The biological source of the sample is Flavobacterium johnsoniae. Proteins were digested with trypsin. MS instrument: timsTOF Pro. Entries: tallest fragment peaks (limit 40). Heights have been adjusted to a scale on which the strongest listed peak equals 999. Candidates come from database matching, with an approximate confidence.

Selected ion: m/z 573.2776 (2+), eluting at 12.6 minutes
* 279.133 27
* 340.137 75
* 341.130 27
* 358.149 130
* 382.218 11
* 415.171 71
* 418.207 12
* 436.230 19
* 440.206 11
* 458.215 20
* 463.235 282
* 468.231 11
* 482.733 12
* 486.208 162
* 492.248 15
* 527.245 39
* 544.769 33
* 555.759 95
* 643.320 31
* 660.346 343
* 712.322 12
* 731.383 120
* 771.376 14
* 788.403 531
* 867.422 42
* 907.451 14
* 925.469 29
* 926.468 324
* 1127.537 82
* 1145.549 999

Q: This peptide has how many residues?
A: Residues: 10.

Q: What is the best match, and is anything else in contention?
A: GYHGAPQRPY, almost certain

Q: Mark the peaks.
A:
| m/z | ion |
|---|---|
| 279.13 | y(2) |
| 340.14 | b(3)-18 |
| 358.15 | b(3) |
| 382.22 | internal-PQR |
| 415.17 | b(4) |
| 418.21 | y(3)-17 |
| 458.22 | a(5) |
| 463.24 | y(8)^2 |
| 486.21 | b(5) |
| 544.77 | y(9)^2 |
| 643.32 | y(5)-17 |
| 660.35 | y(5) |
| 731.38 | y(6) |
| 771.38 | y(7)-17 |
| 788.40 | y(7) |
| 867.42 | b(8) |
| 925.47 | y(8) |
| 1145.55 | p |

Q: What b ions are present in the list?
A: b3, b4, b5 and b8.

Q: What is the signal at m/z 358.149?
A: m/z 358.149: b(3), the first 3 residues (GYH), charge 1+.

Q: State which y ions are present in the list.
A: y2, y5, y6, y7, y8 and y9.